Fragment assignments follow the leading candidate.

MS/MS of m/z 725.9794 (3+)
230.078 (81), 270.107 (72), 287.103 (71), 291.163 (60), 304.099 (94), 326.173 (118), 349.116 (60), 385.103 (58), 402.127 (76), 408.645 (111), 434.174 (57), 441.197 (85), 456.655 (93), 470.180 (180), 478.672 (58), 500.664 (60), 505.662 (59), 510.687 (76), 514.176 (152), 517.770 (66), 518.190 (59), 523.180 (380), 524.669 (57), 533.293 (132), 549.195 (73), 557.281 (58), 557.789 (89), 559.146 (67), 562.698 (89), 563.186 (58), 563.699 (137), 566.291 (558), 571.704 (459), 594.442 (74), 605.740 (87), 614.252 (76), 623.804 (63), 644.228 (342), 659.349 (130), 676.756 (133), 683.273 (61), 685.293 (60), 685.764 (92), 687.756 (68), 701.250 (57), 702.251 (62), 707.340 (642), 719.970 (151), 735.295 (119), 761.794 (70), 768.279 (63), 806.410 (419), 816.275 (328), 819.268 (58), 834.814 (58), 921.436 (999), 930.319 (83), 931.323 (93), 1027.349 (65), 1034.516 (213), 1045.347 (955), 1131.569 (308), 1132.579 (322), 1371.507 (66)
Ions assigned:
mz,ion
291.163,y3
533.293,y5
707.340,y6
806.410,y7
921.436,y8
1034.516,y9
517.770,y9^2+
1131.569,y10
566.291,y10^2+
623.804,y11^2+
470.180,b4
644.228,b5
701.250,b6
816.275,b7
408.645,b7^2+
930.319,b8
1045.347,b9
523.180,b9^2+
571.704,b10^2+
685.764,b12^2+
735.295,b13^2+
557.281,y10-H2O^2+
456.655,b8-H2O^2+
1027.349,b9-H2O
514.176,b9-H2O^2+
562.698,b10-H2O^2+
563.186,b10-NH3^2+
676.756,b12-H2O^2+
719.970,precursor-H2O^3+
230.078,int. DN
304.099,int. C(pam)E
326.173,int. DPI
402.127,int. GDND
441.197,int. DPID
518.190,int. DVC(pam)E
931.323,b8 iso1
1132.579,y10 iso1
Ranked matches: {"HTGC(pam)C(pam)GDNDPIDVC(pam)EIGSK": "99%"}
Elemental formula: C86H138N26O34S3; Monoisotopic mass: 2174.9031 Da; Precursor mass error: +6.1 ppm; Intensity explained: 81%; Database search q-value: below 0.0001; Protein's organism: Homo sapiens; Neutral mass: 2174.916 Da

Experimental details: Source organism: Homo sapiens. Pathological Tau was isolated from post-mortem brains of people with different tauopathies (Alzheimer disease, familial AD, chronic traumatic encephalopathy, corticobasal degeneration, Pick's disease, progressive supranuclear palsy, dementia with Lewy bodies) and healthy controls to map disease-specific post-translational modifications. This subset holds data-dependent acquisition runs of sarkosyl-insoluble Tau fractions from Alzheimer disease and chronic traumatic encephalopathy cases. The sample: material: cerebral cortex; clinical group: Alzheimer disease; extract: sarkosyl-insoluble fraction. Protease used: trypsin. Recorded on timsTOF Pro.